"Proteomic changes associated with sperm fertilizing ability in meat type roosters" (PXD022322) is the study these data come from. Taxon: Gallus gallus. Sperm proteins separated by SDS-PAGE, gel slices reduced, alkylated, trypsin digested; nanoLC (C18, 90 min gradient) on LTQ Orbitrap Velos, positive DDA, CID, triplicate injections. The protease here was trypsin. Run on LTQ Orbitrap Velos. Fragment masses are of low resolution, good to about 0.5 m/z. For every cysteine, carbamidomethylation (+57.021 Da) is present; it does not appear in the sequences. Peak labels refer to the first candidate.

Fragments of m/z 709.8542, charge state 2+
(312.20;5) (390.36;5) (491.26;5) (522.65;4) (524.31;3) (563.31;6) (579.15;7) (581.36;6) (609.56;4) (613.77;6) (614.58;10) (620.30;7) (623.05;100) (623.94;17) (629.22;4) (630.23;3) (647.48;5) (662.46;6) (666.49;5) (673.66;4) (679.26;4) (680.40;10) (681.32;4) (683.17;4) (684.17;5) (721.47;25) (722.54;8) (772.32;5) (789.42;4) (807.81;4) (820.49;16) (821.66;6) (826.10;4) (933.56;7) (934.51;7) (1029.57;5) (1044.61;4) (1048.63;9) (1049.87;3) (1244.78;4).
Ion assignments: y3+ +DQK at 390.36 | y4+ +T at 491.26 | y5+ +E at 620.30 | y6+ +T at 721.47 | y7+ +V at 820.49 | y8+ +L at 933.56 | y9+ +D at 1048.63 | y11+ +PV at 1244.78 | y11++ at 623.05 | y12++ +S at 666.49 | b10+ at 1029.57 | b6-H2O+ at 581.36 | b7-H2O+ at 680.40 | b7-H2O+ iso1 at 681.32 | y6+ iso1 at 722.54 | y7+ iso1 at 821.66
Suggested sequence: SSPVDLVTETDQK (99%)
PTMs: none
Theoretical neutral mass: 1417.6937 Da
Precursor error: +0.1 ppm
Share of listed intensity explained: 63%
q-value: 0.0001
Source protein: Inositol-1-monophosphatase (IMPA1, A0A8V0XJA5)
Position in protein: 67-79